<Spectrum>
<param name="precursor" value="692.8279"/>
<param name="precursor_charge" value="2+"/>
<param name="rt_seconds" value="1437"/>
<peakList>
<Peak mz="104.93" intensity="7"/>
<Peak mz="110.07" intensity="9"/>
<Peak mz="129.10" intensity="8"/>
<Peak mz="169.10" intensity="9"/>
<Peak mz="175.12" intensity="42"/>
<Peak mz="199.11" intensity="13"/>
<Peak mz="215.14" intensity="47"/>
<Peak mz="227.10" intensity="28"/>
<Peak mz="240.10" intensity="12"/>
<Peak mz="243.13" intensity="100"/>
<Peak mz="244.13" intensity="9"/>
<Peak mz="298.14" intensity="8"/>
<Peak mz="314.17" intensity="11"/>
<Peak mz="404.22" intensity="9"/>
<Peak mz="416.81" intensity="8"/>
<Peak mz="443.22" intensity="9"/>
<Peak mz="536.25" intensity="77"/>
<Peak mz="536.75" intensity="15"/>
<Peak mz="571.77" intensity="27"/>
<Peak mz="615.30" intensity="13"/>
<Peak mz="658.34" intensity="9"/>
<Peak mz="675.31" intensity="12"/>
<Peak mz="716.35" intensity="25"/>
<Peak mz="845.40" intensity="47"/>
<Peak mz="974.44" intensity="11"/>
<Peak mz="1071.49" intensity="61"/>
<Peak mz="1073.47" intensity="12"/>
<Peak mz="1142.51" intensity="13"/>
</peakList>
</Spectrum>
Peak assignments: 175.12 -> y1 +R, 443.22 -> y3 +HM, 615.30 -> y5 +TA, 716.35 -> y6 +T, 845.40 -> y7 +E, 974.44 -> y8 +E, 1071.49 -> y9 +P, 536.25 -> y9²⁺, 1142.51 -> y10 +A, 571.77 -> y10²⁺, 243.13 -> b2 +LE, 314.17 -> b3 +A, 215.14 -> a2, 169.10 -> int AP, 199.11 -> int PE-CO, 227.10 -> int PE, 298.14 -> int EAP, 110.07 -> Imm-H
Rank 1: LEAPEETTAHMR 99%
Mods: none | Elemental formula: C57H93N17O21S | Precursor mass error: -2.9 ppm | Bond coverage: 8 of 11 | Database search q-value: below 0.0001 | Species: Paracoccus denitrificans

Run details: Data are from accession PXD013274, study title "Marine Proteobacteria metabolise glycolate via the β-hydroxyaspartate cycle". The sample was obtained from Paracoccus denitrificans PD1222. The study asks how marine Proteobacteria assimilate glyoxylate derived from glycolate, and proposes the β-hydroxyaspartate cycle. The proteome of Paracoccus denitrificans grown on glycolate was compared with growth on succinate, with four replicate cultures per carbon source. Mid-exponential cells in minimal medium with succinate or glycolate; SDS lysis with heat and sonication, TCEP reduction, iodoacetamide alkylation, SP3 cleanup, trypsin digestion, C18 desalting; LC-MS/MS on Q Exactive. Sample conditions: strain: PD1222; material: cells; time: mid-exponential phase; extract: SDS lysate, tryptic peptides (SP3). Proteolysis was carried out with trypsin. The mass spectrometer was Q Exactive.